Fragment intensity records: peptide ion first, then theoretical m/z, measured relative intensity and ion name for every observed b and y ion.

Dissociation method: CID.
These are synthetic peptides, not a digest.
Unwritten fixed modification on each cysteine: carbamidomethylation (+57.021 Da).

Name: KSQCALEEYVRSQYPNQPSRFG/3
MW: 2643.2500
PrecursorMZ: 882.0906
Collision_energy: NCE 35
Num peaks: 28
451.728 9 y8²⁺
533.259 4 y9²⁺
563.294 22 y5
640.805 4 y11²⁺
682.835 9 b11²⁺
688.345 9 b6
691.352 9 y6
718.855 30 y12²⁺
726.351 4 b12²⁺
768.389 17 y13²⁺
790.380 26 b13²⁺
805.395 26 y7
817.387 17 b7
849.921 30 y14²⁺
871.912 13 b14²⁺
902.448 52 y8
914.442 83 y15²⁺
946.430 9 b8
977.460 9 b16²⁺
978.964 87 y16²⁺
1035.506 74 y17²⁺
1041.489 26 b17²⁺
1065.511 13 y9
1071.024 83 y18²⁺
1151.039 100 y19²⁺
1208.562 9 b10
1215.069 70 y20²⁺
1280.602 9 y11

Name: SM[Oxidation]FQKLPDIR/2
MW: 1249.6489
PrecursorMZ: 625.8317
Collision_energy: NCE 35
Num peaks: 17
235.075 3 b2
288.203 82 y2
382.143 2 b3
482.234 1 b8²⁺
500.283 15 y4
508.798 6 y8²⁺
510.202 4 b4
538.776 1 b9²⁺
582.316 3 y9²⁺
613.367 9 y5
638.297 3 b5
741.462 6 y6
751.381 18 b6
869.520 3 y7
963.460 100 b8
1016.589 4 y8
1076.544 3 b9

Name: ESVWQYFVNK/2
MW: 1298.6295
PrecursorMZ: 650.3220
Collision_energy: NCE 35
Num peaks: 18
217.082 2 b2
261.156 24 y2
316.150 8 b3
360.224 26 y3
492.751 48 y7²⁺
502.230 7 b4
507.293 63 y4
542.285 18 y8²⁺
585.801 2 y9²⁺
630.288 9 b5
670.356 100 y5
793.352 9 b6
798.414 73 y6
940.420 6 b7
984.494 55 y7
1039.488 9 b8
1083.562 8 y8
1153.531 4 b9

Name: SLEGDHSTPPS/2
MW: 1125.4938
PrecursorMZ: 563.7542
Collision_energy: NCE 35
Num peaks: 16
201.123 3 b2
203.103 17 y2
300.155 89 y3
330.166 2 b3
401.203 1 y4
462.707 4 b9²⁺
463.696 5 y9²⁺
488.235 2 y5
502.214 13 b5
511.233 16 b10²⁺
520.238 2 y10²⁺
726.305 2 b7
797.342 5 y8
827.353 100 b8
924.406 7 b9
926.385 6 y9

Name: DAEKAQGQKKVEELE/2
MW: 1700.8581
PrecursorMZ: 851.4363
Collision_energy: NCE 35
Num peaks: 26
261.145 1 y2
444.209 2 b4
515.246 4 b5
519.230 1 y4
542.791 1 b10²⁺
592.325 3 b11²⁺
618.298 3 y5
629.836 3 y11²⁺
643.305 9 b6
656.846 17 b12²⁺
693.883 20 y12²⁺
700.326 1 b7
721.368 36 b13²⁺
746.393 12 y6
758.404 7 y13²⁺
777.910 100 b14²⁺
793.923 38 y14²⁺
828.385 6 b8
874.488 6 y7
956.480 10 b9
1059.568 12 y9
1084.575 6 b10
1183.643 11 b11
1187.627 3 y10
1258.664 13 y11
1312.686 5 b12

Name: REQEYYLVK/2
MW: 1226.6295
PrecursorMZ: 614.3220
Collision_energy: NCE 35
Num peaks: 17
246.181 10 y2
286.151 2 b2
353.661 1 b5²⁺
359.265 5 y3
414.210 4 b3
435.193 5 b6²⁺
491.735 5 b7²⁺
522.329 4 y4
541.269 2 b8²⁺
543.252 100 b4
685.392 8 y5
706.315 19 b5
869.379 35 b6
942.493 1 y7
982.463 59 b7
1071.536 2 y8
1081.531 43 b8

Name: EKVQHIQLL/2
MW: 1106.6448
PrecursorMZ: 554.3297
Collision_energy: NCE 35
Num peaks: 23
243.140 2 b4²⁺
245.186 31 y2
258.145 7 b2
311.669 3 b5²⁺
312.197 2 y5²⁺
357.213 12 b3
368.211 3 b6²⁺
373.245 17 y3
376.227 3 y6²⁺
425.761 7 y7²⁺
432.240 25 b7²⁺
485.272 15 b4
486.329 64 y4
488.782 100 b8²⁺
489.808 49 y8²⁺
622.331 44 b5
623.388 47 y5
735.415 44 b6
751.446 15 y6
850.515 32 y7
863.473 49 b7
976.557 2 b8
978.609 2 y8

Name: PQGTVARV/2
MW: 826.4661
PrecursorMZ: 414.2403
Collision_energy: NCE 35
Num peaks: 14
226.119 36 b2
274.187 2 y2
283.140 4 b3
345.224 7 y3
355.701 36 b7²⁺
365.714 14 y7²⁺
384.188 3 b4
444.293 6 y4
483.256 3 b5
545.341 5 y5
554.293 1 b6
602.362 100 y6
710.394 5 b7
730.421 12 y7

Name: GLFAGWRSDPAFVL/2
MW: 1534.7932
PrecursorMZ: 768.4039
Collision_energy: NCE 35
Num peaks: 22
231.170 3 y2
318.181 2 b3
378.239 2 y3
389.218 2 b4
544.270 2 b10²⁺
546.329 19 y5
579.788 5 b11²⁺
632.319 3 b6
653.322 51 b12²⁺
661.356 2 y6
683.351 5 y12²⁺
702.857 100 b13²⁺
788.420 8 b7
875.452 3 b8
904.489 5 y8
990.479 31 b9
1087.532 2 b10
1090.568 3 y9
1147.589 5 y10
1158.569 12 b11
1218.627 3 y11
1305.637 25 b12

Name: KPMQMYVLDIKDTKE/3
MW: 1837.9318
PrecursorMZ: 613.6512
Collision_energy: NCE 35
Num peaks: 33
226.155 3 b2
276.155 2 y2
357.195 5 b3
367.208 29 y6²⁺
377.203 30 y3
390.183 3 b6²⁺
424.722 3 y7²⁺
439.717 3 b7²⁺
481.264 8 y8²⁺
485.254 2 b4
492.230 12 y4
496.259 4 b8²⁺
530.798 7 y9²⁺
553.772 4 b9²⁺
620.325 8 y5
674.362 2 b11²⁺
677.850 3 y11²⁺
731.875 100 b12²⁺
733.409 24 y6
741.879 3 y12²⁺
779.358 11 b6
782.399 12 b13²⁺
807.399 10 y13²⁺
846.447 50 b14²⁺
848.436 20 y7
855.926 60 y14²⁺
878.426 23 b7
961.520 11 y8
991.510 7 b8
1060.589 2 y9
1106.537 21 b9
1219.621 7 b10
1223.652 1 y10

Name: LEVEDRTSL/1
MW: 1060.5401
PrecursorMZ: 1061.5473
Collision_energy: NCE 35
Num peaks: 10
471.245 2 b4
476.283 63 y4
586.272 4 b5
591.310 52 y5
720.352 2 y6
742.373 26 b6
819.421 100 y7
843.421 5 b7
930.453 12 b8
948.463 87 y8

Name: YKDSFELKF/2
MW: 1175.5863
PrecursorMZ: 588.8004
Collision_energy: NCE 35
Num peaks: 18
247.616 14 b4²⁺
292.166 23 b2
294.181 14 y2
342.192 3 y5²⁺
407.265 49 y3
442.213 29 b7²⁺
443.221 6 y7²⁺
494.225 14 b4
506.261 100 b8²⁺
507.269 66 y8²⁺
536.308 11 y4
641.293 6 b5
683.376 14 y5
770.336 51 b6
883.420 71 b7
885.435 74 y7
1011.515 23 b8
1013.530 9 y8

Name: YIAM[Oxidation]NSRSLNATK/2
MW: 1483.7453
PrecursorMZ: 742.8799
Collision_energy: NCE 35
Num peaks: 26
248.160 5 y2
277.155 16 b2
319.198 18 y3
348.192 5 b3
433.241 20 y4
495.227 14 b4
495.770 11 y9²⁺
546.325 16 y5
569.288 70 y10²⁺
583.785 11 b10²⁺
604.806 100 y11²⁺
619.303 11 b11²⁺
633.357 16 y6
661.348 5 y12²⁺
669.827 18 b12²⁺
696.302 9 b6
789.458 9 y7
852.403 7 b7
876.490 25 y8
990.533 20 y9
1052.519 18 b9
1137.568 7 y10
1166.562 25 b10
1208.605 30 y11
1237.599 14 b11
1338.647 25 b12

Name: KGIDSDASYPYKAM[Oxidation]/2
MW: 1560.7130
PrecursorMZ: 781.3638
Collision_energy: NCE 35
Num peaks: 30
237.090 4 y2
299.208 2 b3
365.185 11 y3
414.235 17 b4
501.267 3 b5
517.743 3 b10²⁺
528.249 5 y4
599.275 3 b11²⁺
616.294 27 b6
625.301 75 y5
632.264 2 y11²⁺
663.322 4 b12²⁺
687.331 11 b7
688.806 3 y12²⁺
698.841 79 b13²⁺
717.316 5 y13²⁺
774.363 4 b8
788.365 7 y6
875.397 12 y7
937.426 100 b9
946.434 26 y8
1034.479 4 b10
1061.461 5 y9
1148.493 26 y10
1197.542 45 b11
1263.520 6 y11
1325.637 20 b12
1376.604 1 y12
1396.674 2 b13
1433.625 12 y13